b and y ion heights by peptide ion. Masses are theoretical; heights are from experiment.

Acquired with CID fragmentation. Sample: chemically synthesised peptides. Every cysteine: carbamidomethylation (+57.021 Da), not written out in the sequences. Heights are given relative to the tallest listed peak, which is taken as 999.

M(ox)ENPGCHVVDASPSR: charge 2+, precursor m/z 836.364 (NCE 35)
262.151, 7 "y2"
277.085, 42 "b2"
359.204, 183 "y3"
366.188, 8 "y7^2"
391.128, 130 "b3"
446.236, 222 "y4"
471.184, 12 "b8^2"
484.251, 26 "y9^2"
488.181, 3 "b4"
517.273, 999 "y5"
545.202, 18 "b5"
564.267, 44 "y10^2"
578.232, 12 "b10^2"
592.777, 117 "y11^2"
613.750, 6 "b11^2"
632.300, 341 "y6"
641.304, 615 "y12^2"
698.325, 572 "y13^2"
705.233, 62 "b6"
731.368, 400 "y7"
749.308, 21 "b14^2"
762.847, 42 "y14^2"
830.437, 146 "y8"
842.292, 20 "b7"
941.360, 190 "b8"
967.496, 265 "y9"
1040.429, 143 "b9"
1127.526, 73 "y10"
1155.456, 560 "b10"
1184.548, 63 "y11"
1226.493, 149 "b11"
1281.600, 444 "y12"
1313.525, 76 "b12"
1395.643, 27 "y13"
1410.578, 3 "b13"
1497.610, 10 "b14"

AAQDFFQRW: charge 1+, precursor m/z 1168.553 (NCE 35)
361.198, 6 "y2"
386.167, 7 "b4"
489.257, 11 "y3"
533.235, 20 "b5"
636.325, 30 "y4"
680.304, 37 "b6"
783.394, 999 "y5"
808.362, 16 "b7"
898.421, 48 "y6"
964.464, 195 "b8"
1026.479, 14 "y7"
1097.516, 12 "y8"

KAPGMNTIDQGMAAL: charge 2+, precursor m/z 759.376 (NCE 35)
274.176, 12 "y3"
297.192, 6 "b3"
354.214, 7 "b4"
405.217, 10 "y4"
407.218, 9 "b8^2"
462.238, 16 "y5"
485.254, 24 "b5"
528.761, 62 "b10^2"
557.271, 29 "b11^2"
590.297, 44 "y6"
599.297, 32 "b6"
622.792, 53 "b12^2"
658.310, 240 "b13^2"
693.829, 999 "b14^2"
700.345, 40 "b7"
705.324, 86 "y7"
813.429, 93 "b8"
818.408, 16 "y8"
919.455, 13 "y9"
928.456, 127 "b9"
1033.498, 47 "y10"
1056.514, 92 "b10"
1113.536, 15 "b11"
1164.539, 4 "y11"
1221.560, 4 "y12"
1244.576, 71 "b12"
1315.613, 22 "b13"
1318.613, 142 "y13"
1386.650, 11 "b14"
1389.650, 40 "y14"

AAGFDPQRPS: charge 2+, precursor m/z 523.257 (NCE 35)
200.103, 46 "b3"
203.103, 419 "y2"
292.661, 56 "y5^2"
347.171, 123 "b4"
350.175, 39 "y6^2"
359.204, 105 "y3"
422.209, 79 "b8^2"
423.709, 44 "y7^2"
452.220, 178 "y8^2"
462.198, 609 "b5"
470.735, 93 "b9^2"
487.738, 95 "y9^2"
559.251, 11 "b6"
584.315, 999 "y5"
687.310, 103 "b7"
699.342, 584 "y6"
843.411, 941 "b8"
846.410, 97 "y7"
903.432, 170 "y8"
940.464, 2 "b9"

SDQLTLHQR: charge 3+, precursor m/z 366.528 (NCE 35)
152.092, 1 "y2^2"
175.119, 102 "y1"
203.066, 242 "b2"
220.622, 32 "y3^2"
277.164, 40 "y4^2"
303.178, 27 "y2"
327.688, 226 "y5^2"
331.125, 32 "b3"
384.230, 405 "y6^2"
398.203, 13 "b7^2"
444.209, 19 "b4"
448.259, 999 "y7^2"
462.233, 2 "b8^2"
505.773, 172 "y8^2"
545.257, 4 "b5"
553.320, 15 "y4"
654.368, 19 "y5"
658.341, 1 "b6"
767.452, 1 "y6"
795.400, 1 "b7"

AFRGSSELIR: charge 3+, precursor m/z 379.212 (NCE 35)
144.605, 3 "y2^2"
175.119, 152 "y1"
188.111, 6 "b3^2"
201.147, 145 "y3^2"
216.621, 4 "b4^2"
219.113, 35 "b2"
260.137, 56 "b5^2"
265.668, 28 "y4^2"
288.203, 659 "y2"
303.653, 65 "b6^2"
309.184, 122 "y5^2"
352.701, 6 "y6^2"
368.175, 461 "b7^2"
375.214, 3 "b3"
401.287, 999 "y3"
424.717, 278 "b8^2"
432.235, 15 "b4"
459.262, 209 "y8^2"
481.259, 27 "b9^2"
519.267, 165 "b5"
530.330, 192 "y4"
532.796, 239 "y9^2"
606.299, 109 "b6"
617.362, 63 "y5"
704.394, 2 "y6"
735.342, 175 "b7"
761.415, 2 "y7"
848.426, 24 "b8"

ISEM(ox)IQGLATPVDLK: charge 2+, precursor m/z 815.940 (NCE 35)
260.197, 56 "y2"
330.166, 6 "b3"
372.219, 12 "y7^2"
375.224, 94 "y3"
428.761, 1 "y8^2"
457.271, 3 "y9^2"
474.292, 12 "y4"
477.201, 110 "b4"
521.301, 3 "y10^2"
571.345, 999 "y5"
577.843, 3 "y11^2"
590.285, 109 "b5"
651.360, 22 "y12^2"
672.393, 629 "y6"
715.882, 77 "y13^2"
718.344, 194 "b6"
743.430, 536 "y7"
759.398, 48 "y14^2"
775.365, 146 "b7"
856.514, 111 "y8"
888.450, 208 "b8"
913.535, 657 "y9"
959.487, 282 "b9"
1041.594, 340 "y10"
1060.534, 263 "b10"
1154.678, 128 "y11"
1157.587, 3 "b11"
1256.656, 67 "b12"
1301.713, 32 "y12"
1371.682, 89 "b13"
1430.756, 7 "y13"
1484.766, 49 "b14"
1517.788, 3 "y14"

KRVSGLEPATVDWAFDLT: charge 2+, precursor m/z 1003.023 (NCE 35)
285.203, 2 "b2"
348.177, 3 "y3"
384.272, 6 "b3"
471.304, 7 "b4"
495.245, 14 "y4"
520.298, 43 "b10^2"
528.325, 12 "b5"
566.282, 7 "y5"
627.346, 25 "b12^2"
641.409, 76 "b6"
720.386, 37 "b13^2"
752.361, 108 "y6"
755.904, 112 "b14^2"
770.452, 564 "b7"
829.438, 151 "b15^2"
867.388, 30 "y7"
867.505, 30 "b8"
886.952, 964 "b16^2"
938.542, 105 "b9"
938.976, 105 "y17^2"
943.494, 999 "b17^2"
966.457, 14 "y8"
1039.589, 47 "b10"
1067.504, 8 "y9"
1138.542, 214 "y10"
1138.658, 214 "b11"
1235.594, 245 "y11"
1253.685, 559 "b12"
1364.637, 22 "y12"
1439.764, 96 "b13"
1477.721, 3 "y13"
1510.801, 84 "b14"
1534.742, 7 "y14"
1621.774, 4 "y15"
1657.870, 11 "b15"
1720.843, 6 "y16"
1772.897, 5 "b16"
1876.944, 8 "y17"
1885.981, 1 "b17"